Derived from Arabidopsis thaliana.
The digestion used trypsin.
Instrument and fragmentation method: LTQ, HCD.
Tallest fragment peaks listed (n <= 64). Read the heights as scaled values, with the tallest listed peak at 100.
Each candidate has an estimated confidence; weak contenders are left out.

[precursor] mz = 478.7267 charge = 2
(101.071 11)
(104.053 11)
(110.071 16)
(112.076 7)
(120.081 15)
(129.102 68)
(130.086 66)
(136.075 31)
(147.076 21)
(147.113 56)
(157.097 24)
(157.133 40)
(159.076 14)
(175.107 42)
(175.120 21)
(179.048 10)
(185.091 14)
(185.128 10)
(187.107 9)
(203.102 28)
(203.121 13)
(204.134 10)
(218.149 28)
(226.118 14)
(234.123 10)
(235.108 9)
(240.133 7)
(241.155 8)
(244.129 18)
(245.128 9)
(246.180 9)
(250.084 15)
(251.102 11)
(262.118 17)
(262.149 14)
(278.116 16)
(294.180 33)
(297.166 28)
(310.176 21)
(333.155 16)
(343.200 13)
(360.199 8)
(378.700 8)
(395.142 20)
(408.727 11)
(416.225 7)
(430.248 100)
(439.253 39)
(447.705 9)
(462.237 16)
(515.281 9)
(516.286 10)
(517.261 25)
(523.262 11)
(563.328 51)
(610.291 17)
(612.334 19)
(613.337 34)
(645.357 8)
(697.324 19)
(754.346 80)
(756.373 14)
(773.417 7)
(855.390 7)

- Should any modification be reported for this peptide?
  No, there is none to report.

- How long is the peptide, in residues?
  The peptide is 9 residues long.

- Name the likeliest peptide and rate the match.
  {"TTGSSYNAR": "firm"}

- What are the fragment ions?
  136.075 (imm(Y)), 175.107 (a2), 175.120 (y1), 185.091 (b2-H2O), 203.102 (b2), 360.199 (y3), 523.262 (y4), 610.291 (y5), 697.324 (y6), 754.346 (y7), 855.390 (y8)

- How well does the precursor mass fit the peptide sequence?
  From the calculated m/z, 478.7252, an error of +3.1 ppm follows.

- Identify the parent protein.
  Protein EXORDIUM-like 2 (EXL2, Q9FE06), residues 273 to 281.